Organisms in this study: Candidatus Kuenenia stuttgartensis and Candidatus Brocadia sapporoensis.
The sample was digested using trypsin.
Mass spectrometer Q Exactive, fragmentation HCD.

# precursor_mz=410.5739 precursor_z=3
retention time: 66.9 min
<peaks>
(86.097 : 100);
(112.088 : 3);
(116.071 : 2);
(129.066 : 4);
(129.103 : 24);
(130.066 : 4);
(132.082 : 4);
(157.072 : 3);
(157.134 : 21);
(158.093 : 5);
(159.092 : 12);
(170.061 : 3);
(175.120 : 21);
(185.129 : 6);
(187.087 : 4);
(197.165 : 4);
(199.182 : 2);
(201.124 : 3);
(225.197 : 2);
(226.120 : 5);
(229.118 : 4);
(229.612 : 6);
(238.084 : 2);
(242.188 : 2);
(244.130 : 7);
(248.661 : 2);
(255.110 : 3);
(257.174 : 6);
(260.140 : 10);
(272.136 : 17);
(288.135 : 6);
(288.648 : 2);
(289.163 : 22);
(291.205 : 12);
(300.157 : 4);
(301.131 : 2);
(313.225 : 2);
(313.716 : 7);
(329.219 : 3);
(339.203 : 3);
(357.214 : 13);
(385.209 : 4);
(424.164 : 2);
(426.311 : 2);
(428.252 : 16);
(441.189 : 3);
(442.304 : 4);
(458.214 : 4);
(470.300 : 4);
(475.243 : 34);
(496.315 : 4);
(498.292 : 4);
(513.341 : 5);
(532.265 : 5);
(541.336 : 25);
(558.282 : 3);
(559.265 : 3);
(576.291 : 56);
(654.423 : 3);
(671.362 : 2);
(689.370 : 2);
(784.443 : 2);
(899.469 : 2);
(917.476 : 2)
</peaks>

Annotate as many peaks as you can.
175.120 → y1 +R
289.163 → y2 +N
475.243 → y3 +W
576.291 → y4 +T
288.648 → y4++
689.370 → y5 +I
185.129 → b2 +AL
313.225 → b3 +K
428.252 → b4 +D
541.336 → b5 +L
654.423 → b6 +I
158.093 → y1-NH3
272.136 → y2-NH3
458.214 → y3-NH3
229.612 → y3-NH3++
558.282 → y4-H2O
559.265 → y4-NH3
671.362 → y5-H2O
784.443 → y6-H2O
899.469 → y7-H2O
157.134 → a2
513.341 → a5
201.124 → int(DL-CO)
229.118 → int(DL)
242.188 → int(LK)
244.130 → int(KD)
260.140 → int(TW-CO)
288.135 → int(TW)
301.131 → int(WN)
357.214 → int(LKD)
470.300 → int(LKDL)
86.097 → Imm-L/I
112.088 → Imm-R-NH3
159.092 → Imm-W

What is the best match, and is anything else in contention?
* ALKDLITWNR | secure

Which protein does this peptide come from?
Small heat shock protein C2 (hspC, Q1Q416, Kuenenia stuttgartiensis), residues 2 to 11.

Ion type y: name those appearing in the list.
y1, y2, y3, y4 and y5.